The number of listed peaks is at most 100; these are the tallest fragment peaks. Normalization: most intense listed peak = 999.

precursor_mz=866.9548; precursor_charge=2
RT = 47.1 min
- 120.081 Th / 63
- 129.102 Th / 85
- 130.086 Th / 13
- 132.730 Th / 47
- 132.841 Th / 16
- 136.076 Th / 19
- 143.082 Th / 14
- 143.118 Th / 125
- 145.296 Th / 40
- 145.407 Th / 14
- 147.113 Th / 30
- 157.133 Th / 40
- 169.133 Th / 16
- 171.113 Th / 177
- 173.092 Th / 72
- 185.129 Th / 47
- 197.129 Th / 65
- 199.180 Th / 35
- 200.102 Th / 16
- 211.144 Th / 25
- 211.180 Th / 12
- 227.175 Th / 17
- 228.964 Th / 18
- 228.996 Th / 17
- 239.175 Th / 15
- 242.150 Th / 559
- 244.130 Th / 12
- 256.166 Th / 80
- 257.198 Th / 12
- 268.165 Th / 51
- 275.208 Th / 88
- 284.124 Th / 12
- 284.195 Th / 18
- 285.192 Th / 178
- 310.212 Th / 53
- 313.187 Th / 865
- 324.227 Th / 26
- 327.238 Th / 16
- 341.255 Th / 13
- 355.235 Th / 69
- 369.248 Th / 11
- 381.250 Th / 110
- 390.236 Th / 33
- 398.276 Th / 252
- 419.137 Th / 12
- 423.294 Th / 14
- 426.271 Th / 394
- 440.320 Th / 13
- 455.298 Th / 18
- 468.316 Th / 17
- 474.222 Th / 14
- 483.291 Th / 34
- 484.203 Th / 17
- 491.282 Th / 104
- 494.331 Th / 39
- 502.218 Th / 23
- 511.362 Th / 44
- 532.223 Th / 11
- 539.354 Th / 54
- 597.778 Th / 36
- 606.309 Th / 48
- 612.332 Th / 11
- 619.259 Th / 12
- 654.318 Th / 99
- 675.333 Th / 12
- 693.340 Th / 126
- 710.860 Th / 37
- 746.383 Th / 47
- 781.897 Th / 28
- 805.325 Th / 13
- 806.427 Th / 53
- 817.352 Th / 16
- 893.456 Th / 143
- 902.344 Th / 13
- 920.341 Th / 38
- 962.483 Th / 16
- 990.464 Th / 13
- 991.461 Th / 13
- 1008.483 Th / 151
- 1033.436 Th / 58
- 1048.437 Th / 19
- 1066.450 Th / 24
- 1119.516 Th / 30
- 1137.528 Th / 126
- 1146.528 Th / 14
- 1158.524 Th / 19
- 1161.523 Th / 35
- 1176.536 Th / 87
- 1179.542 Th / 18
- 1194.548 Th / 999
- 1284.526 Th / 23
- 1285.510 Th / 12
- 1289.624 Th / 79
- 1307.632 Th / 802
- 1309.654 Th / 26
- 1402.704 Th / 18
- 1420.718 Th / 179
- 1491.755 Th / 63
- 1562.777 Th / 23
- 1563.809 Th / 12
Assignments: 147.113 = y1 +K, 275.208 = y2 +K, 390.236 = y3 +D, 491.282 = y4 +T, 606.309 = y5 +D, 693.340 = y6 +S, 806.427 = y7 +L, 893.456 = y8 +S, 1008.483 = y9 +D, 1137.528 = y10 +E, 1194.548 = y11 +G, 597.778 = y11++, 1307.632 = y12 +I, 654.318 = y12++, 1420.718 = y13 +I, 710.860 = y13++, 1491.755 = y14 +A, 746.383 = y14++, 1562.777 = y15 +A, 781.897 = y15++, 171.113 = b2 +GL, 242.150 = b3 +A, 313.187 = b4 +A, 426.271 = b5 +I, 539.354 = b6 +I, 129.102 = y1-H2O, 130.086 = y1-NH3, 257.198 = y2-H2O, 675.333 = y6-H2O, 990.464 = y9-H2O, 991.461 = y9-NH3, 1119.516 = y10-H2O, 1176.536 = y11-H2O, 1289.624 = y12-H2O, 1402.704 = y13-H2O, 143.118 = a2, 285.192 = a4, 398.276 = a5, 511.362 = a6, 143.082 = internal AA, 157.133 = internal LA-CO, 185.129 = internal LA, 199.180 = internal II-CO, 227.175 = internal II, 244.130 = internal DK, 256.166 = internal LAA, 284.195 = internal IIG, 355.235 = internal AIIG, 369.248 = internal LAAI
Peptide candidates: {"GLAAIIGEDSLSDTDKK": "99%"}
Monoisotopic mass: 1731.8891 Da; Precursor error: +3.5 ppm; Share of listed intensity explained: 83%; Neutral mass: 1731.895 Da; Residues whose order the peaks leave open: G1-L2

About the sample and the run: Digestion protease: trypsin. Spectra were acquired by HCD fragmentation; the instrument was Orbitrap Exploris 480.